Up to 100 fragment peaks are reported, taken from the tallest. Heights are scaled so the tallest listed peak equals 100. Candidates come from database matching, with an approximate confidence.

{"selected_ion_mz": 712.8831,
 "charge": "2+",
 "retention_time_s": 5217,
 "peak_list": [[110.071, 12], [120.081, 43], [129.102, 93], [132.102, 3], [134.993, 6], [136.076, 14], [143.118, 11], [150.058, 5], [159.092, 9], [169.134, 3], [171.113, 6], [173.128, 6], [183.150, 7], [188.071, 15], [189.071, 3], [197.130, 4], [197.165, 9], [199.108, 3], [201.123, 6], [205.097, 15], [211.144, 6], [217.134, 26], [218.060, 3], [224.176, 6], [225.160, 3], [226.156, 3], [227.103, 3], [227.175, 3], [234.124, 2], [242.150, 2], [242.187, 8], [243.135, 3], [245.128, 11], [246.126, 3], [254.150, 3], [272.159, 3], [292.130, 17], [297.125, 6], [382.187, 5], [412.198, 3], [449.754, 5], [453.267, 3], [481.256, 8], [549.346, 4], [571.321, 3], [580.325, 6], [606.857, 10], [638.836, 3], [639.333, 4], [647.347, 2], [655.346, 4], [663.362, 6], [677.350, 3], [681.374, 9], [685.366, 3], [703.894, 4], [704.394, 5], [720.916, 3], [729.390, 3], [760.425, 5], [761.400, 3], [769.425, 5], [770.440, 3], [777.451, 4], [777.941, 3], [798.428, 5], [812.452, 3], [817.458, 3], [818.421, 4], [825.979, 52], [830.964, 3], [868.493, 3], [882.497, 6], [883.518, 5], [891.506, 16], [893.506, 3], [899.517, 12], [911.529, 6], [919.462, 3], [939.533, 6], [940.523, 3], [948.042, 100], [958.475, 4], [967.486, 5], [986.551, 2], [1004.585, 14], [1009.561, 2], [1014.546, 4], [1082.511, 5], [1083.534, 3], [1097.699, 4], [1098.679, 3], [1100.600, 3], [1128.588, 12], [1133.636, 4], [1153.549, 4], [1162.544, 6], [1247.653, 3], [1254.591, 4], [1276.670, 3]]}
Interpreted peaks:
- 205.097: y1
- 292.130: y2
- 245.128: b2
- 382.187: b3
- 481.256: b4
- 580.325: b5
- 681.374: b6
- 891.506: b8
- 1004.585: b9
- 1133.636: b10
- 655.346: y11-H2O++
- 663.362: b6-H2O
- 217.134: a2
- 110.071: immonium H
- 120.081: immonium F
- 159.092: immonium W
Peptide call: PFHVVTPLLESW
Confidence: 99%
Modified residues: none; Theoretical neutral mass: 1423.7500 Da; Intensity explained: 25%; Cleavages seen: 9 of 11; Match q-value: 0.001; Source protein: Serine dehydratase-like (SDSL, Q96GA7); Position in protein: 13-24; Organism: Homo sapiens
Likely interfering peptide: GLTADARLLCNFM (2+), giving y1 150.058, b2 171.113, b3 272.159, y2 297.125, b7 685.366, b9 911.529, y8 967.486, b10 1014.546, y9 1082.511, b11 1128.588, y10 1153.549, y11 1254.591

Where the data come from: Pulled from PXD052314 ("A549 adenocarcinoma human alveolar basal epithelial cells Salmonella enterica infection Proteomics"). Species listed for the study: Escherichia coli and Homo sapiens. The sample: strain: A549; material: cells. The peptides under study were measured in the absence of a protease digestion step. The measurements used Orbitrap Exploris 480 as the mass spectrometer and HCD for fragmentation.